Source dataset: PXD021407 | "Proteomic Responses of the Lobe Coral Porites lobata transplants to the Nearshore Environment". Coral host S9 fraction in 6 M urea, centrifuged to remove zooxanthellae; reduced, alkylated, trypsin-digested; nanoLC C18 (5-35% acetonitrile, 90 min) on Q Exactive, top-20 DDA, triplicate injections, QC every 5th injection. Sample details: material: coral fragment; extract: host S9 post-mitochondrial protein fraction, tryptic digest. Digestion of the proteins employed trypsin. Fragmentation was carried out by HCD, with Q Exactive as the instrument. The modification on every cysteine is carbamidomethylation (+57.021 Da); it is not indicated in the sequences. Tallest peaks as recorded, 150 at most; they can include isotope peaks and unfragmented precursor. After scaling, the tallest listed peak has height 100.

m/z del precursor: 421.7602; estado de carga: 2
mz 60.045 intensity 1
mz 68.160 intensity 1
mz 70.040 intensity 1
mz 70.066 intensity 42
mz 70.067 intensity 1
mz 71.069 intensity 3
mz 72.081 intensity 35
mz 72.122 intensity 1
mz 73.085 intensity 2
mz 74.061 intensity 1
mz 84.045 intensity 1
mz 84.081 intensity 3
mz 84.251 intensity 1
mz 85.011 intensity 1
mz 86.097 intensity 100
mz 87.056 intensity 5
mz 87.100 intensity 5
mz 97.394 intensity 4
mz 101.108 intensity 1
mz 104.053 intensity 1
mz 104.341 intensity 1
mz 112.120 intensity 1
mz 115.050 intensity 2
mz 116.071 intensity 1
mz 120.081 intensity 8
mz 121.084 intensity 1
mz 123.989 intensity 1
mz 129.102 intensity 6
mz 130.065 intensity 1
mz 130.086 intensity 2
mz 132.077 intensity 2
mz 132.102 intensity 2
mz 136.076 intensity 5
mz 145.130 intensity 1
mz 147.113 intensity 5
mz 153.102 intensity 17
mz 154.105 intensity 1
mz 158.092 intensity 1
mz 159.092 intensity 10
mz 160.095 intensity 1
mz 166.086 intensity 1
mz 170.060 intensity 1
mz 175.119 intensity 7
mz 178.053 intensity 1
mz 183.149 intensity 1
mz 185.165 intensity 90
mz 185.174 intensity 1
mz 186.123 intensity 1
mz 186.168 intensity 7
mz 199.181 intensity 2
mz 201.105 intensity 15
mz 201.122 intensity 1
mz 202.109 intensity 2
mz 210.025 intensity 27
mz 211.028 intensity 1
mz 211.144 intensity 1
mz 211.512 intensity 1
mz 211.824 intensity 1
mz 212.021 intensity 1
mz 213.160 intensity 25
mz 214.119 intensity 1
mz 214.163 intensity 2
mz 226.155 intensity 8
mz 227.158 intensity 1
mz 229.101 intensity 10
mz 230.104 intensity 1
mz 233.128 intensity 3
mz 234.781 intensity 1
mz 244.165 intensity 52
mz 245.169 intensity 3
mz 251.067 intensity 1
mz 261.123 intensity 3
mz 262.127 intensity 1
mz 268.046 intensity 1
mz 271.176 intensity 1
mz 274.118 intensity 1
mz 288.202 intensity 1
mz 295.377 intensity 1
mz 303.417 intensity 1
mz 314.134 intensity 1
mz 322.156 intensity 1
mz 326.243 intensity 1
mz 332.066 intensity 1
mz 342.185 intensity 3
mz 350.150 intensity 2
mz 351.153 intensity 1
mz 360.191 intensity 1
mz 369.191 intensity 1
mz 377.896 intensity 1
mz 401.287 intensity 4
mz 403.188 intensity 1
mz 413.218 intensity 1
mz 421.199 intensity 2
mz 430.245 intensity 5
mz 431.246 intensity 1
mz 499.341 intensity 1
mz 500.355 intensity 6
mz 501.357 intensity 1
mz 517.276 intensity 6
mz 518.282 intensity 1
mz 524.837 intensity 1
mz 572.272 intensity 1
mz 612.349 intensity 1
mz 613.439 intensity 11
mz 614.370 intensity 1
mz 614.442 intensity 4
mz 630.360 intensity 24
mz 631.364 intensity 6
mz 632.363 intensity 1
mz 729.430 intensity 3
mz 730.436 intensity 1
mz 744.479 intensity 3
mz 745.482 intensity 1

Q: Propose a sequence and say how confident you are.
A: LVLSWPK [0.99]

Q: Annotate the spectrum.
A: [(86.097, "L/I immonium"), (185.165, "a2"), (244.165, "y2"), (70.066, "P immonium"), (72.081, "V immonium"), (213.160, "b2"), (630.360, "y5"), (159.092, "W immonium"), (226.155, "y2-H2O"), (186.168, "a2 iso1"), (631.364, "y5 iso1"), (517.276, "y4"), (129.102, "y1-H2O"), (87.100, "L/I immonium iso1"), (147.113, "y1"), (430.245, "y3"), (84.081, "K-NH3 immonium"), (245.169, "y2 iso1"), (71.069, "P immonium iso1"), (729.430, "y6"), (214.163, "b2 iso1"), (130.086, "y1-NH3"), (73.085, "V immonium iso1"), (60.045, "S immonium"), (632.363, "y5 iso2"), (431.246, "y3 iso1"), (612.349, "y5-H2O"), (101.108, "K immonium"), (160.095, "W immonium iso1"), (518.282, "y4 iso1"), (730.436, "y6 iso1"), (326.243, "b3"), (274.118, "SW internal"), (227.158, "y2-H2O iso1"), (413.218, "y3-NH3"), (201.122, "LS internal")]